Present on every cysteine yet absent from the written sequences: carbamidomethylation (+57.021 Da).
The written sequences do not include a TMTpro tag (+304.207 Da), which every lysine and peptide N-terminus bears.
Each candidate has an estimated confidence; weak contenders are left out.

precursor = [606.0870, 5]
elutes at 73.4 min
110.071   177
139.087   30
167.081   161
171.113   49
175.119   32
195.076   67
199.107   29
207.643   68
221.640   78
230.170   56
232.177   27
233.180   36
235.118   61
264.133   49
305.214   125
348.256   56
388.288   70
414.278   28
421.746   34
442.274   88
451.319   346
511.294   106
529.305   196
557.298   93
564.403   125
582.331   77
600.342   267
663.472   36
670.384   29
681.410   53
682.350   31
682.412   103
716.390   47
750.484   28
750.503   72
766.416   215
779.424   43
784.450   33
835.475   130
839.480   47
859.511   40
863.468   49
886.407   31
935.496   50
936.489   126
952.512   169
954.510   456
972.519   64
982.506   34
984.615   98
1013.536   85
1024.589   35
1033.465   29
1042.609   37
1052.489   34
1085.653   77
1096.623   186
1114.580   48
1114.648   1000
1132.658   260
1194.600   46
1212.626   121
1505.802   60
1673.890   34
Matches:
- HSAPS[Phospho]PPVS[Phospho]VGS[Phospho]EEHPHSVLK (prob. 95%)
Mods: phosphorylation on S5, phosphorylation on S9 and phosphorylation on S12
Calculated mass: 3025.3998 Da
Cleavages seen: 8 of 20
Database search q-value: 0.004
Measured neutral mass: 3025.399 Da
Residues whose order the peaks leave open: P4-H15, P16-H17
Assignments:
m/z 451.319: y1
m/z 564.403: y2
m/z 663.472: y3
m/z 750.503: y4
m/z 984.615: y6
m/z 442.274: b1
m/z 221.640: b1++
m/z 529.305: b2
m/z 600.342: b3
m/z 1505.802: y11-H3PO4
m/z 511.294: b2-H2O
m/z 582.331: b3-H2O
m/z 766.416: b5-H3PO4
m/z 863.468: b6-H3PO4
m/z 414.278: a1
m/z 110.071: immonium H
m/z 305.214: tag ion

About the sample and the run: Sample: Rattus norvegicus. The sample: material: hippocampus; time: aged (70 weeks old at start); extract: phosphopeptide enrichment; tmt mix: ethanol gavage and water gavage rats; fraction: 11. Digested with trypsin. Recorded on Q Exactive HF.